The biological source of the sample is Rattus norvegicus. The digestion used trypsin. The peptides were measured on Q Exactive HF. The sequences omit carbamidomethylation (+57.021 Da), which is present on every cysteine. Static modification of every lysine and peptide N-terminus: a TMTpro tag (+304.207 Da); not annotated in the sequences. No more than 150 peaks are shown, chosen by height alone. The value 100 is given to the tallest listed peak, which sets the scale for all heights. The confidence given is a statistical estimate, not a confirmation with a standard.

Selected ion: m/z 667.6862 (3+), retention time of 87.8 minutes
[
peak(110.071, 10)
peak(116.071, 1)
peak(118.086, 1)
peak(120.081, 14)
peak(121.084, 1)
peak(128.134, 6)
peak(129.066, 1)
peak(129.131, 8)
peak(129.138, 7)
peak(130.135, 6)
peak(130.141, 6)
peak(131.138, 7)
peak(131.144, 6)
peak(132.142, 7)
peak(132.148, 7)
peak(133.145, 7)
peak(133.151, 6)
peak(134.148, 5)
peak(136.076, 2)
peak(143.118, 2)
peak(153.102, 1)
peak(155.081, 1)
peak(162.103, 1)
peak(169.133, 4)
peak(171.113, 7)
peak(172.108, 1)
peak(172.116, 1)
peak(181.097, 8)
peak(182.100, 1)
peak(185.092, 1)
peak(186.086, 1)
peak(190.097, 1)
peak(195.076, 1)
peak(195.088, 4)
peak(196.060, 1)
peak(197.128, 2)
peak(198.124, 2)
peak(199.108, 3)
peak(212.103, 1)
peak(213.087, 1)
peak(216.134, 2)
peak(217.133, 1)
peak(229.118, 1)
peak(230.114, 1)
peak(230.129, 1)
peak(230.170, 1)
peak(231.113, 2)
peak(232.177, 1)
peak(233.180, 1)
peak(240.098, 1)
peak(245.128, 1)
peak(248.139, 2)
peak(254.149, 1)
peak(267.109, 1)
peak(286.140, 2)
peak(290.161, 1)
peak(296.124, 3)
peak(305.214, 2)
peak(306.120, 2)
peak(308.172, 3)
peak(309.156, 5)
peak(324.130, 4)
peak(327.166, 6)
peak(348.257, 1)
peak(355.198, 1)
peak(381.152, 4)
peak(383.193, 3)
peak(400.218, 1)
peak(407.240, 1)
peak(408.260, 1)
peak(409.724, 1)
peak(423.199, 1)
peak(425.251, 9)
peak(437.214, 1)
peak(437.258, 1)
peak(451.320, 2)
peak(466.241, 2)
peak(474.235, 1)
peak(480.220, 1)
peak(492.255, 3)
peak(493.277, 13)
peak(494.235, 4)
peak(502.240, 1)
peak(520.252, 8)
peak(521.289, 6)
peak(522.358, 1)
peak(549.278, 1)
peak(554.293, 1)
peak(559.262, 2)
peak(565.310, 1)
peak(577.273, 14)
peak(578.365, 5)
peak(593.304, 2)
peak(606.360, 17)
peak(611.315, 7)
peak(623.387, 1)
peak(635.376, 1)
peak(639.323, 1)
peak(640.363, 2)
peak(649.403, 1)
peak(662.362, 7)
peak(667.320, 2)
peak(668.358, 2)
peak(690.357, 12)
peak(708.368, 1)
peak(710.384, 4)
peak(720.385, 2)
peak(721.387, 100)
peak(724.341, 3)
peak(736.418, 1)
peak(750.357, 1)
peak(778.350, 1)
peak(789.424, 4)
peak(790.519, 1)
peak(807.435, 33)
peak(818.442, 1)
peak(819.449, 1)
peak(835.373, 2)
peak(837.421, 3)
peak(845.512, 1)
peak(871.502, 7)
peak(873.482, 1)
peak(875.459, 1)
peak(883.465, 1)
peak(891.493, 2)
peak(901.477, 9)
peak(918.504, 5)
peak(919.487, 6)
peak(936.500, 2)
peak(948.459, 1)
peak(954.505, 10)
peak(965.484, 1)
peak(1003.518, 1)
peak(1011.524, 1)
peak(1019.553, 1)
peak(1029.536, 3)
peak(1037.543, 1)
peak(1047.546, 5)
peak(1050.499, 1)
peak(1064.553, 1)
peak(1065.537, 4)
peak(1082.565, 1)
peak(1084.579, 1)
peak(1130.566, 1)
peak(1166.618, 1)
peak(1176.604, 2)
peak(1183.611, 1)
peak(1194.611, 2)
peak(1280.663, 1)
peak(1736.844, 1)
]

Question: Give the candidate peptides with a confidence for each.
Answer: MGLDPTQFPVGEHGIV
Assignment confidence: near certain, 99%

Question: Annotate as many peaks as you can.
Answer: imm H = 110.07; y1 = 118.09; imm F = 120.08; imm F isotope = 121.08; reporter = 128.13; reporter = 129.13; reporter = 129.14; reporter = 130.14; reporter = 130.14; reporter = 131.14; reporter = 131.14; reporter = 132.14; reporter = 132.15; reporter = 133.15; reporter = 133.15; reporter = 134.15; internal GL-CO = 143.12; internal PV-CO = 169.13; internal GL = 171.11; internal GL isotope = 172.12; internal PT-H2O = 181.10; internal PT-H2O isotope = 182.10; internal DP-CO = 185.09; internal HG = 195.09; internal PV = 197.13; internal PT = 199.11; internal TQ-H2O = 212.10; internal DP = 213.09; internal FP-CO = 217.13; internal LD = 229.12; internal TQ = 230.11; internal FP = 245.13; internal PVG = 254.15; internal EH = 267.11; internal GLD = 286.14; whole tag = 305.21; internal GEH-H2O = 306.12; internal HGI = 308.17; internal PTQ-H2O = 309.16; internal GEH = 324.13; internal PTQ = 327.17; internal GEHG = 381.15; internal GLDP = 383.19; y4-H2O = 407.24; a1 = 408.26; internal VGEH = 423.20; y4 = 425.25; internal EHGI = 437.21; internal PTQF = 474.24; b2 = 493.28; internal PVGEH = 520.25; y5 = 554.29; internal PVGEHG = 577.27; a3 = 578.37; y6-H2O = 593.30; b3 = 606.36; y6 = 611.32; y7 = 710.38; b4 = 721.39; y8-H2O = 789.42; y8 = 807.44; b5 = 818.44; b5 isotope = 819.45; a6 = 891.49; b6-H2O = 901.48; b6 = 919.49; y9-H2O = 936.50; y9 = 954.51; a7 = 1019.55; b7-H2O = 1029.54; b7 = 1047.55; y10-H2O = 1064.55; y10-NH3 = 1065.54; y10 = 1082.57; a8 = 1166.62; b8-H2O = 1176.60; y11 = 1183.61; b8 = 1194.61; y12 = 1280.66

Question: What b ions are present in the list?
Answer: b2, b3, b4, b5, b6, b7 and b8.

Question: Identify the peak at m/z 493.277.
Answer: m/z 493.277 is identified as b2, representing the first 2 residues (MG), charge 1+.

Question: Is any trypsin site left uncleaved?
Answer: No.

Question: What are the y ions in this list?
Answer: y1, y4, y5, y6, y7, y8, y9, y10, y11 and y12.